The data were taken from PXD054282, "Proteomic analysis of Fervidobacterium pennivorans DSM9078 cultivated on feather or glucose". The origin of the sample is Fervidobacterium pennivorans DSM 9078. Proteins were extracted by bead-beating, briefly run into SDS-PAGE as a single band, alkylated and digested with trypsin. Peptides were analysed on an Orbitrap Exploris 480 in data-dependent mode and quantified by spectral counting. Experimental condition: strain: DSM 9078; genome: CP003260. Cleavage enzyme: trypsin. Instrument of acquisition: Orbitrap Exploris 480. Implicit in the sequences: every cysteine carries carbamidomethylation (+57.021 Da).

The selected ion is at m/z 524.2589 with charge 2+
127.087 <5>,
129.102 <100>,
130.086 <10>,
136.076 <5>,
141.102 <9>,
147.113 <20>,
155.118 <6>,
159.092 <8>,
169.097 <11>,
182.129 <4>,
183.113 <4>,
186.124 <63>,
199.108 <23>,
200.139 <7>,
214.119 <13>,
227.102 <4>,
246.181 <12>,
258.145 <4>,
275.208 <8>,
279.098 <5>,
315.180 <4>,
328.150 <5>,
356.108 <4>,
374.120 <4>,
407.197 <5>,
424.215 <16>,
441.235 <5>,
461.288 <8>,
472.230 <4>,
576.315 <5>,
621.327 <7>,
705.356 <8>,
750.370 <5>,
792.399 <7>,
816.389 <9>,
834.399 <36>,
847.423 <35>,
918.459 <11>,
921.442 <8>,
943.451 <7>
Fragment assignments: 147.113 -> y1, 275.208 -> y2, 461.288 -> y3, 576.315 -> y4, 705.356 -> y5, 834.399 -> y6, 214.119 -> b2, 129.102 -> y1-18, 130.086 -> y1-17, 816.389 -> y6-18, 186.124 -> a2, 356.108 -> int. EED-18, 374.120 -> int. EED, 159.092 -> immonium W
Sequence: NVEEDWKK - 0.99
Modified residues: none
Elemental formula: C46H70N12O16
Precursor mass error: -0.0 ppm
Share of listed intensity explained: 58%
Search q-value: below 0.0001
From protein: histidine kinase (Ferpe_1515, H9UDJ0)
Organism: Fervidobacterium pennivorans
Measured neutral mass: 1046.503 Da